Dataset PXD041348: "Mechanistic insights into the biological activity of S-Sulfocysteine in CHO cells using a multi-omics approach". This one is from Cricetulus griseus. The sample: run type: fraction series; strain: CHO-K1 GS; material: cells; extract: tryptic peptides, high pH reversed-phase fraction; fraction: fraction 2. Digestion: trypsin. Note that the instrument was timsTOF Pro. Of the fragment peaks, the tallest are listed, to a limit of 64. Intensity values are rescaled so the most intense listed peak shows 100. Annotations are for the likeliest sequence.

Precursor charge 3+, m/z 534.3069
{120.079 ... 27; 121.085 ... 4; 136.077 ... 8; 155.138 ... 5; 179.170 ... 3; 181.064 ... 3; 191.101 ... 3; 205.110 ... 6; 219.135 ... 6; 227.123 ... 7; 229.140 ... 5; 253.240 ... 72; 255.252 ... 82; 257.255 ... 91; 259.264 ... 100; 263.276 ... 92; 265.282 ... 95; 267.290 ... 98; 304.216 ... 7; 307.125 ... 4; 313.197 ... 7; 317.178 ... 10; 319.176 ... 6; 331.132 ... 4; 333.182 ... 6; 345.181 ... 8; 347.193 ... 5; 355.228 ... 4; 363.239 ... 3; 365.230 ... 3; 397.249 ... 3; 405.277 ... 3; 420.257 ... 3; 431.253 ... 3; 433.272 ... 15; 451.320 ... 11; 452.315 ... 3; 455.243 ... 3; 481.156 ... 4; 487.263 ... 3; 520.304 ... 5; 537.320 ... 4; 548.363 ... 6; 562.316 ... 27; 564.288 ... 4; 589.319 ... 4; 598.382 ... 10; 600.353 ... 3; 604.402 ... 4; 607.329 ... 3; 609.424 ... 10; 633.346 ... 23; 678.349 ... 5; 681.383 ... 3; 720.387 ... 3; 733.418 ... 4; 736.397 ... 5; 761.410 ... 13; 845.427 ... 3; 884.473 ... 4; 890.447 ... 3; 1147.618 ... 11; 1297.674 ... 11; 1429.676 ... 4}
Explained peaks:
- y(1), 451.320
- y(2), 598.382
- y(6)^2, 520.304
- b(1), 433.272
- b(2), 562.316
- b(3), 633.346
- b(4), 761.410
- b(5), 890.447
- a(1), 405.277
- a(4), 733.418
- immonium F, 120.079
Top hit: [TMTpro]-QEAQELFK[TMTpro]
Posterior probability: 0.90
Mods: a TMTpro tag on the N-terminus and a TMTpro tag on K8 | Precursor error: -8.0 ppm | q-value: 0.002 | Protein match: Crooked neck-like protein 1 (Crnkl1, G3GVV2) | Measured neutral mass: 1599.899 Da | Order taken from the database: none